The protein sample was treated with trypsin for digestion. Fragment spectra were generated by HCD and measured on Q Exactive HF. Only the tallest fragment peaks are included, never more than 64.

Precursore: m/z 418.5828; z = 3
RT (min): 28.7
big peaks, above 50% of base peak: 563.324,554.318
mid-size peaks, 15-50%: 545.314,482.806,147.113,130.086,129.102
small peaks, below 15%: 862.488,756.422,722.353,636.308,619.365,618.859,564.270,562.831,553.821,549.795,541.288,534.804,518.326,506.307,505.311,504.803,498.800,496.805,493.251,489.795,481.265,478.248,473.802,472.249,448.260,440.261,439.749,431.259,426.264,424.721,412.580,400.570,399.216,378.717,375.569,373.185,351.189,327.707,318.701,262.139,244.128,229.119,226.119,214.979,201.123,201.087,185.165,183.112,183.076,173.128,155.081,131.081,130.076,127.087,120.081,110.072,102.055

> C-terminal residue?
K = lysine.

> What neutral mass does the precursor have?
Multiplying (m/z − 1.00728) by 3 gives a neutral mass of 1252.727 Da.

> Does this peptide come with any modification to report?
No modification to report.

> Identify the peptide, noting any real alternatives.
EVIRRPQIDK
Reliability: 0.99
Could also be: none

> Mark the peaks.
147.113 = y1 | 262.139 = y2 | 378.717 = y6++ | 375.569 = y9+++ | 229.119 = b2 | 327.707 = b5++ | 440.261 = b7++ | 496.805 = b8++ | 554.318 = b9++ | 129.102 = y1-H2O | 130.086 = y1-NH3 | 244.128 = y2-H2O | 448.260 = y7-NH3++ | 504.803 = y8-NH3++ | 318.701 = b5-H2O++ | 862.488 = b7-NH3 | 431.259 = b7-H2O++ | 545.314 = b9-H2O++ | 102.055 = a1 | 201.123 = a2 | 412.580 = precursor-H2O+++ | 226.119 = PQ internal